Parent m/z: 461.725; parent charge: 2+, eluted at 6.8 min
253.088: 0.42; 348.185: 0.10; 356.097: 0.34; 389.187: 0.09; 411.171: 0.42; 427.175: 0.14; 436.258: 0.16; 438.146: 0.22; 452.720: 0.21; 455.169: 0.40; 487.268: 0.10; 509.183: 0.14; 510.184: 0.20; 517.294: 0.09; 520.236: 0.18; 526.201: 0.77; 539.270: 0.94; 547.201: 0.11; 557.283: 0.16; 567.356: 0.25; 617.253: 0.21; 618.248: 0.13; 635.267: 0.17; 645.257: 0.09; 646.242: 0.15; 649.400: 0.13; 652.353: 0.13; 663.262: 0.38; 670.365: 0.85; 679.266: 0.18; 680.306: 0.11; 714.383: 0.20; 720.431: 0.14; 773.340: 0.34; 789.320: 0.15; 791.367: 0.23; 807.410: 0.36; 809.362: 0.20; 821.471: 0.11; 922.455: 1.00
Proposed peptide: DHCVAHKL
Probability: 99%
Modifications: none
Calculated mass: 921.4491 Da
Explained intensity: 61%
Bond coverage: 7 of 7
Observed mass: 921.435 Da
Order not fixed by the main ion series: none
Identified fragments: 567.36 [y5], 670.37 [y6], 807.41 [y7], 253.09 [b2], 356.10 [b3], 455.17 [b4], 526.20 [b5], 663.26 [b6], 791.37 [b7], 645.26 [b6-H2O], 773.34 [b7-H2O], 427.18 [a4], 635.27 [a6], 452.72 [prec-H2O^2], 922.46 [prec], 411.17 [internal-HCVA], 436.26 [internal-VAHK]

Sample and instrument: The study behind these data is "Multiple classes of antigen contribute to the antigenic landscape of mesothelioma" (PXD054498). Species of origin: Homo sapiens. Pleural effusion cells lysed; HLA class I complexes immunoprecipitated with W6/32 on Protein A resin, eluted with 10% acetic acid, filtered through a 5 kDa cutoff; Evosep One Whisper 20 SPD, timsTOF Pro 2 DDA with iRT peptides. Conditions of this sample: material: pleural effusion cells; clinical group: epithelioid malignant pleural mesothelioma; extract: HLA class I peptides (W6/32 immunoprecipitation). No protease digestion was performed before the peptides were measured. The experiment used Bruker Daltonics timsTOF series as its mass spectrometer.